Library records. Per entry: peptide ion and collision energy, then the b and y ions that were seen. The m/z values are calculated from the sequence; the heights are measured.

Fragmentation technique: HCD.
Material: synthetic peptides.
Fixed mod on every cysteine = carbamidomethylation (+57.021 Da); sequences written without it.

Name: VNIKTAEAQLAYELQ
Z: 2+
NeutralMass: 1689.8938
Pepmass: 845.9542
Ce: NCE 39
m_z: [147.076, 214.119, 260.160, 327.203, 378.716, 414.235, 455.298, 478.264, 534.806, 556.345, 627.382, 739.398, 756.425, 827.462, 955.521, 1068.605, 1139.642]
abundance: [100, 53, 49, 14, 2, 9, 3, 19, 4, 7, 5, 2, 9, 11, 27, 2, 3]
ion: ["y1", "b2", "y2", "b3", "b7(2+)", "b8(2+)", "b4", "b9(2+)", "b10(2+)", "b5", "b6", "y13(2+)", "b7", "b8", "b9", "b10", "b11"]

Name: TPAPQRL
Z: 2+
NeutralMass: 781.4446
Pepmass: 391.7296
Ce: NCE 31
m_z: [199.108, 257.161, 270.145, 288.203, 292.679, 341.206, 416.262, 513.314, 584.352, 681.404]
abundance: [17, 23, 5, 2, 2, 13, 6, 100, 49, 16]
ion: ["b2", "y4(2+)", "b3", "y2", "y5(2+)", "y6(2+)", "y3", "y4", "y5", "y6"]

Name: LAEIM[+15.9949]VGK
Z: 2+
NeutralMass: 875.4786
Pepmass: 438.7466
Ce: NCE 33
m_z: [147.113, 185.128, 204.134, 303.203, 314.171, 427.255, 450.238, 563.322, 692.365, 763.402]
abundance: [16, 80, 45, 65, 29, 1, 59, 52, 89, 100]
ion: ["y1", "b2", "y2", "y3", "b3", "b4", "y4", "y5", "y6", "y7"]

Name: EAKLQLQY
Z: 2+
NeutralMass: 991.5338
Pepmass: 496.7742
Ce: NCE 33
m_z: [182.081, 201.087, 285.666, 310.140, 329.182, 406.237, 442.266, 570.325, 683.409, 792.461, 811.467, 863.499]
abundance: [100, 4, 2, 15, 7, 18, 15, 33, 30, 9, 10, 3]
ion: ["y1", "b2", "b5(2+)", "y2", "b3", "b7(2+)", "b4", "b5", "b6", "y6", "b7", "y7"]